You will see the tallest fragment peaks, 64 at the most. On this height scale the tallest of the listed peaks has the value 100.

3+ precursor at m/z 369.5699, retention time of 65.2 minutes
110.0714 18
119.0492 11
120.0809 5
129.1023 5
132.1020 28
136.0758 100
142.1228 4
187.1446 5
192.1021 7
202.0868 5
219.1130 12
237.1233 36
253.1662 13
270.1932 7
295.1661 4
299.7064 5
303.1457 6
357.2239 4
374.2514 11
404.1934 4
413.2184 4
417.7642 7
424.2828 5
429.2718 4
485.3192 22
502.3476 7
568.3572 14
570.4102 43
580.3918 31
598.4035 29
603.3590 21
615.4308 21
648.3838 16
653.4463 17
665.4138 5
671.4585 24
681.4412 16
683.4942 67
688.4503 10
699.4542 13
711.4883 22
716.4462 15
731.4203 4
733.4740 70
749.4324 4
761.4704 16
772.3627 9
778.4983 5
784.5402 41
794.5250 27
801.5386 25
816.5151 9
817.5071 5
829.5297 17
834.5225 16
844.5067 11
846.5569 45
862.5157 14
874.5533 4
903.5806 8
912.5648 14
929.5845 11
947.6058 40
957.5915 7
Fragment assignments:
132.1020  y1
295.1661  y2
270.1932  b2
357.2239  b3
485.3192  b4
598.4035  b5
299.7064  b5 2+
711.4883  b6
253.1662  b2-NH3
580.3918  b5-H2O
794.5250  b7-H2O
957.5915  b8-H2O
570.4102  a5
683.4942  a6
136.0758  Imm-Y
Best candidate: IRSKIITYI
Confidence: 99%
Elemental formula: C52H91N13O13 | Theoretical neutral mass: 1105.6859 Da | Precursor error: +1.8 ppm | Intensity explained: 37% | Bonds covered: 7 of 8 | Protein match: Lysine--tRNA ligase (KARS1, Q15046) | Organism: Homo sapiens | Order not fixed by the main ion series: I1-R2

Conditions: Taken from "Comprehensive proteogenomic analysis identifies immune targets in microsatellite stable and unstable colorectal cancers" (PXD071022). Sample source (organism): Homo sapiens. The samples were not digested with a protease. Spectrometer: Orbitrap Ascend.